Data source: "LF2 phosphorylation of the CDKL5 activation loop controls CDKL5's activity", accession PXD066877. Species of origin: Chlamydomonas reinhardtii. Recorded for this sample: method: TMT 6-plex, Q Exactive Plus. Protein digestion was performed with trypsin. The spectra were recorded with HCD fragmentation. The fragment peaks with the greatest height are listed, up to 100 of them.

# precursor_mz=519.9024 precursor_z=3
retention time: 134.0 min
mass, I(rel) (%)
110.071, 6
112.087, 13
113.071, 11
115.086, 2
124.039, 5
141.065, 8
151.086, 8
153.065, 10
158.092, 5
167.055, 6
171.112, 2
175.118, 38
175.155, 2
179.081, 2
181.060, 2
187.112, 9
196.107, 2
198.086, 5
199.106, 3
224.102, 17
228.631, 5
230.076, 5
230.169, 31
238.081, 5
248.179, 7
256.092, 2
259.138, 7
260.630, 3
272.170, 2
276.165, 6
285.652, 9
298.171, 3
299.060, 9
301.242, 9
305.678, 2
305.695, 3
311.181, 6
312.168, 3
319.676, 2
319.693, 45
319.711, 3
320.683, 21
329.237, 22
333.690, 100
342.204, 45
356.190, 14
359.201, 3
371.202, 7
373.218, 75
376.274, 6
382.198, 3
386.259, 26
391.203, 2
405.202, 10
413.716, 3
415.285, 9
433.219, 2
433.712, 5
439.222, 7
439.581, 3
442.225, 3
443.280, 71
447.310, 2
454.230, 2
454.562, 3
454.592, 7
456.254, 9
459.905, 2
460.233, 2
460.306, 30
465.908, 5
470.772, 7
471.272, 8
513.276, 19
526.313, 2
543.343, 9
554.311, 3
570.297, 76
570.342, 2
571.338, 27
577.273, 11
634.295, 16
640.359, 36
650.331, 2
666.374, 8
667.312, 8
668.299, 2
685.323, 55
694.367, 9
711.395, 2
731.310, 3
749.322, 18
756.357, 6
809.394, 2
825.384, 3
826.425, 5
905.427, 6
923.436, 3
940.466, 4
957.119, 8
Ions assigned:
| m/z | ion |
|---|---|
| 175.118 | y1 |
| 276.165 | y2 |
| 373.218 | y3 |
| 187.112 | y3(2+) |
| 260.630 | y4(2+) |
| 577.273 | y5 |
| 634.295 | y6 |
| 749.322 | y7 |
| 329.237 | b1 |
| 386.259 | b2 |
| 443.280 | b3 |
| 571.338 | b4 |
| 158.092 | y1-17 |
| 259.138 | y2-17 |
| 356.190 | y3-17 |
| 456.254 | y4-64 |
| 228.631 | y4-64(2+) |
| 513.276 | y5-64 |
| 570.297 | y6-64 |
| 685.323 | y7-64 |
| 731.310 | y7-18 |
| 756.357 | y8-64 |
| 554.311 | b4-17 |
| 640.359 | b5-98 |
| 711.395 | b6-98 |
| 826.425 | b7-98 |
| 940.466 | b9-98 |
| 301.242 | a1 |
| 415.285 | a3 |
| 543.343 | a4 |
| 230.076 | int. DGG |
| 112.087 | imm. R-17 |
| 230.169 | tag ion |
Candidate sequences:
- [+229.1629]-VGGQS[+79.9663]ADGGM[+15.9949]PTR	0.99
Precursor error: -0.2 ppm; Protein's organism: Chlamydomonas reinhardtii